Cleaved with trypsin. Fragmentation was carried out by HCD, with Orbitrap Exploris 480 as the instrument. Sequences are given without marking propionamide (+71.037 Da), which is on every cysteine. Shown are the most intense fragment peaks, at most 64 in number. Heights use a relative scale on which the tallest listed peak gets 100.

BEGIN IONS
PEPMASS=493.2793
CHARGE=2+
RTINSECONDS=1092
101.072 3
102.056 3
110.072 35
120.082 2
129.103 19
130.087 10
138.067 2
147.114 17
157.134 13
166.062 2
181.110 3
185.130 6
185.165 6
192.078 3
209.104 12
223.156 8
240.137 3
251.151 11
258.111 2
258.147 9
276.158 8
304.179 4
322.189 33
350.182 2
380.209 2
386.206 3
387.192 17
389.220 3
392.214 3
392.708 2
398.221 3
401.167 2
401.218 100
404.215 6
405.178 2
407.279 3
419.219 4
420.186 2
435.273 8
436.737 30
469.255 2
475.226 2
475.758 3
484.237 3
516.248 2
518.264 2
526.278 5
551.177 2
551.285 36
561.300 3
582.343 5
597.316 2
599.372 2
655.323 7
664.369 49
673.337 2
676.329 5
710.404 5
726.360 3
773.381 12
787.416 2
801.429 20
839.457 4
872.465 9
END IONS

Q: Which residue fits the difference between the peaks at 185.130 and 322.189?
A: The spacing comes out at 137.059. That corresponds to histidine (H), residue mass 137.059.

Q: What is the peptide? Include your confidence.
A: LAHLFQEK
ID confidence: almost certain
Next best: nothing close

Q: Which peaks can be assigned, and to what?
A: y6^2+ (401.218); y5 (664.369); y4 (551.285); Imm-H (110.072); b3 (322.189); y7^2+ (436.737); y6 (801.429); y1-18 (129.103); y3-17 (387.192); y1 (147.114); a2 (157.134); internal AH (209.104); internal HL (251.151); y1-17 (130.087); y2-18 (258.147); y7 (872.465); y2 (276.158); b4 (435.273); internal HL-28 (223.156); b2 (185.130); y3 (404.215); b5 (582.343); b6 (710.404); internal HLFQ (526.278); b3-18 (304.179); Imm-E (102.056); Imm-Q (101.072); internal HLF (398.221); a4 (407.279); internal LFQ (389.220); y3-18 (386.206); internal AH-28 (181.110); y6-18^2+ (392.214); internal LFQE (518.264); y6-17^2+ (392.708); Imm-F (120.082); internal FQE (405.178); internal AHLF (469.255); internal QE (258.111)

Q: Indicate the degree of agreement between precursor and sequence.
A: The error is +4.8 ppm, given a calculated m/z of 493.2769.